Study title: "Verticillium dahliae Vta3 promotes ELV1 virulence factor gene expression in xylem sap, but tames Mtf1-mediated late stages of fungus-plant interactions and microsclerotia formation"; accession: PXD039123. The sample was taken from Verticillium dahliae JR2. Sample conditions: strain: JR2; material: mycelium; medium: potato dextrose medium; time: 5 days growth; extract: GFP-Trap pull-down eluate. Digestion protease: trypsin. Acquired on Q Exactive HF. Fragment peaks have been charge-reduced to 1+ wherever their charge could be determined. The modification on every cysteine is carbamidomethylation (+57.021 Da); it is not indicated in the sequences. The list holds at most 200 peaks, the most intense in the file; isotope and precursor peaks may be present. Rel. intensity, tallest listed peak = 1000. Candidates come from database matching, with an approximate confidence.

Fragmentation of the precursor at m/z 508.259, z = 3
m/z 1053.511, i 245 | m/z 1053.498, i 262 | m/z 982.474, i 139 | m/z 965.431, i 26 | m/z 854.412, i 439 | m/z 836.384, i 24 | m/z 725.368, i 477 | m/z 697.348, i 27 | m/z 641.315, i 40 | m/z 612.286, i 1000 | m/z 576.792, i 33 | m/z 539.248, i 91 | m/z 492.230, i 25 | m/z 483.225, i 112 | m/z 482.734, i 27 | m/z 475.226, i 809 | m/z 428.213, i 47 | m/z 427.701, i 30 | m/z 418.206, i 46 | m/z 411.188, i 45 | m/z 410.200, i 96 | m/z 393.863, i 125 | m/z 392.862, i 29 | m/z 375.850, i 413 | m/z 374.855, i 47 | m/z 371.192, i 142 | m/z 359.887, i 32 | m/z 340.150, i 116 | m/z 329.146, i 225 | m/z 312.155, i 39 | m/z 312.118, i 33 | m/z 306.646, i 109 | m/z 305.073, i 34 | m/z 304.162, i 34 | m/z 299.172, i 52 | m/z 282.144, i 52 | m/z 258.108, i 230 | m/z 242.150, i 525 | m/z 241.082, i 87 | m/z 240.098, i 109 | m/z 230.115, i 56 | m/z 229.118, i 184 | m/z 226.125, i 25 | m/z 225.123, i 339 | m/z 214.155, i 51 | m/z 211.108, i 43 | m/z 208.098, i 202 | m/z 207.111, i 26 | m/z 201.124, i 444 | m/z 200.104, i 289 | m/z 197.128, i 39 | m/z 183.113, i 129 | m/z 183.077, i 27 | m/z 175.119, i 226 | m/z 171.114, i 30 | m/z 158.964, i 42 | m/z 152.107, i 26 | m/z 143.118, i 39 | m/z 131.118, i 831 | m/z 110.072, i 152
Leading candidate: LQEVAQELHGNER, probability 0.99
PTMs: none | Molecular formula: C63H103N21O23 | Calculated monoisotopic mass: 1521.7536 Da | Matched intensity: 69% | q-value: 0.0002 | Protein's organism: Verticillium dahliae | Order not shown by the fragments: L1-Q2
Explained peaks:
y1 175.119
y2 304.162
y3 418.206
y4 475.226
y5 612.286
y5^2 306.646
y6 725.368
y7 854.412
y8 982.474
y9 1053.511
y10^2 576.792
y11^2 641.315
b2 242.150
b3 371.192
y8-H2O^2 482.734
y8-NH3^2 483.225
b2-NH3 225.123
a2 214.155
VA-CO internal 143.118
VA internal 171.114
AQ internal 200.104
EV-CO internal 201.124
EV-H2O internal 211.108
EV internal 229.118
QE-CO internal 230.115
QE-H2O internal 240.098
QE internal 258.108
VAQ internal 299.172
AQE internal 329.146
QEVA internal 428.213
imm. H 110.072
b2-NH3 isotope 226.125